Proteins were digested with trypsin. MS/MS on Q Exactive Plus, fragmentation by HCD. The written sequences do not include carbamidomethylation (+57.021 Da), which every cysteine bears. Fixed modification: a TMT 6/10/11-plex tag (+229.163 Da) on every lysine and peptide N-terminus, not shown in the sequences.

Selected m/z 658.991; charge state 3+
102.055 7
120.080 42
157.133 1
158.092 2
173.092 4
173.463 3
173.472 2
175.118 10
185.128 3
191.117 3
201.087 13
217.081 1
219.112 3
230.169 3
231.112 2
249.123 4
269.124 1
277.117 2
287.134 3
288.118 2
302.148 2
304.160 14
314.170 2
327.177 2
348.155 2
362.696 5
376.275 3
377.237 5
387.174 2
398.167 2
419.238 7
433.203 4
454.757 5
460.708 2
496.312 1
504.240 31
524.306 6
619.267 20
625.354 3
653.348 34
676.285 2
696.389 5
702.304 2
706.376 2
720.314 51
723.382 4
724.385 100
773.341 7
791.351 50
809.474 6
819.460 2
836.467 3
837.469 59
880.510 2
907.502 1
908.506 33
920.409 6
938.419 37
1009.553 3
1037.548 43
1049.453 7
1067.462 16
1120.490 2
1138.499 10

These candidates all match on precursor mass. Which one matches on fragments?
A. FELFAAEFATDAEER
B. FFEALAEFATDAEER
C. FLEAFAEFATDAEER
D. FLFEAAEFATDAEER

Choice B (FFEALAEFATDAEER).

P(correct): 0.99
Identified fragments: 102.055 immonium E, 120.080 immonium F, 157.133 int. AL-CO, 158.092 y1-NH3, 173.092 int. AT, 175.118 y1, 185.128 int. AL, 191.117 int. FA-CO, 201.087 int. EA, 217.081 int. TD, 219.112 int. FA, 230.169 tag ion, 249.123 int. FE-CO, 277.117 int. FE, 287.134 y2-NH3, 288.118 int. ATD, 304.160 y2, 314.170 int. EAL, 348.155 int. FEA, 377.237 b1, 387.174 y7-H2O++, 433.203 y3, 460.708 y8-H2O++, 496.312 a2, 504.240 y4, 524.306 b2, 619.267 y5, 625.354 a3, 653.348 b3, 696.389 a4, 702.304 y6-H2O, 706.376 b4-H2O, 720.314 y6, 724.385 b4, 773.341 y7-H2O, 791.351 y7, 809.474 a5, 819.460 b5-H2O, 837.469 b5, 880.510 a6, 908.506 b6, 920.409 y8-H2O, 938.419 y8, 1009.553 a7, 1037.548 b7, 1049.453 y9-H2O, 1067.462 y9, 1120.490 y10-H2O, 1138.499 y10